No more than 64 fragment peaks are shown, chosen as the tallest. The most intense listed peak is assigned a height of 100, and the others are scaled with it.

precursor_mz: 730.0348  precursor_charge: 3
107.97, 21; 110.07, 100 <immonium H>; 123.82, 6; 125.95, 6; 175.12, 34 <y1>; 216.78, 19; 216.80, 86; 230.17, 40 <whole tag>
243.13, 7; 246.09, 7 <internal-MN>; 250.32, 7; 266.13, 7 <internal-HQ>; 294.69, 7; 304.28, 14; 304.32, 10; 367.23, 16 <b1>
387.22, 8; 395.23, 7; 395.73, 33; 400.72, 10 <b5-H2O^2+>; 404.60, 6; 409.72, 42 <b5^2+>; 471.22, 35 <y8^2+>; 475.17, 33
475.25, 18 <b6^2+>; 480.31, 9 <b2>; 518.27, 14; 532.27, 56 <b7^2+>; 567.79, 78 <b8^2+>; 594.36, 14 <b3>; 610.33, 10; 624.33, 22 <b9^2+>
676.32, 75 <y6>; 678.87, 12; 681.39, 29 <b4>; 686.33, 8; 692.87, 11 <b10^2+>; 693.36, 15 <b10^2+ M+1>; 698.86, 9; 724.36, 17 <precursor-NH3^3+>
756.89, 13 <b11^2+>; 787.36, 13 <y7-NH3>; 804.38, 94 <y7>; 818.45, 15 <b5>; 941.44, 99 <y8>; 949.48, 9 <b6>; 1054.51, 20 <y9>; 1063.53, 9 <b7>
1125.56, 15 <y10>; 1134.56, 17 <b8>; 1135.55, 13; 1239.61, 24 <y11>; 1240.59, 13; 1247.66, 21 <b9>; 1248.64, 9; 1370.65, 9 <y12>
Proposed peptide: (tmt)-HLNSHMNALHQGMQANR
P(correct): 0.99
Chemical formula: C87[13C]4H147N32[15N]O26S2
Precursor mass error: +3.9 ppm
Bonds covered: 12 of 16
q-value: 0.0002
Protein match: Glucose-6-phosphate 1-dehydrogenase (G6pdx, P05370)
Position in protein: 120-136
Species: Rattus norvegicus
Precursor neutral mass: 2187.083 Da

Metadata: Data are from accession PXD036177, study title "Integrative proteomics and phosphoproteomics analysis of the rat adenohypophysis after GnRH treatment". The analysed material came from Rattus norvegicus. Sample details: material: adenohypophysis; multiplexed conditions: negative control and GnRH (gonadorelin) treated. Protease: trypsin. The instrument in this experiment was Q Exactive HF; ions were fragmented by HCD.